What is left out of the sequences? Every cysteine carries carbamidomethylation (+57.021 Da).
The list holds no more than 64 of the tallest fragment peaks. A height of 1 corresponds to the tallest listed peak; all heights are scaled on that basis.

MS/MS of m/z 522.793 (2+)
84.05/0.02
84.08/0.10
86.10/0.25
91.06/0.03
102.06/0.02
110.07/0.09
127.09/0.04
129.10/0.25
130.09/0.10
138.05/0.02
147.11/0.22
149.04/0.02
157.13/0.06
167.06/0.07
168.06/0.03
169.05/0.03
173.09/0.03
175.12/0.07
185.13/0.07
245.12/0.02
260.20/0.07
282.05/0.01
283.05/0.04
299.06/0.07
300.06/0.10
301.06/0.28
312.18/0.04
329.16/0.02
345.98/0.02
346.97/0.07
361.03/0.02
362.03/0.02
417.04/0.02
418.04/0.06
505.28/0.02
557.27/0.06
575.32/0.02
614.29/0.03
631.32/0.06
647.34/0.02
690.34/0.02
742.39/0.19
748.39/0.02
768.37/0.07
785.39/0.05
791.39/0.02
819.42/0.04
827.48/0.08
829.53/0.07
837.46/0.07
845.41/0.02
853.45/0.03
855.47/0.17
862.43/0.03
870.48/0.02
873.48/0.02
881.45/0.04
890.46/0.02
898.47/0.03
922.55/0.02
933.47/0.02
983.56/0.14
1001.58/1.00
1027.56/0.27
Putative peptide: GDRVEGK(+43.01)IK
Chance of being right: 90%
PTMs: carbamylation on K7
Theoretical neutral mass: 1043.5724 Da
Share of listed intensity explained: 27%
Backbone bonds with an ion: 5 of 8
From protein: 30S ribosomal protein S1 (rpsA, A0A144M1H7)
Residues: 364-372
Species: Enterobacter cloacae
Residues the ladder does not order: G1-R3, V4-E5
Peak annotations:
m/z 84.05: immonium E-H2O
m/z 84.08: immonium K-NH3
m/z 86.10: immonium L/I
m/z 102.06: immonium E
m/z 129.10: y(1)-H2O
m/z 130.09: y(1)-NH3
m/z 147.11: y(1)
m/z 260.20: y(2)
m/z 329.16: b(3)
m/z 557.27: b(5)
m/z 614.29: b(6)
m/z 768.37: b(7)-NH3
m/z 785.39: b(7)
m/z 870.48: a(8)
m/z 881.45: b(8)-NH3
m/z 898.47: b(8)

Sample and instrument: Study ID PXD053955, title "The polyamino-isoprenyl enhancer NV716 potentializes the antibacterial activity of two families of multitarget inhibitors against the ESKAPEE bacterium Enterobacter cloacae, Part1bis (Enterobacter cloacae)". This sample is of Enterobacter cloacae origin. Conditions of this sample: strain: ATCC 23355; material: cell lysate; extract: streptavidin enrichment of click-labelled proteins. Proteins were proteolysed with trypsin. Which instrument? Q Exactive Plus. Fragments with a clear isotope pattern were recalculated as singly charged ions.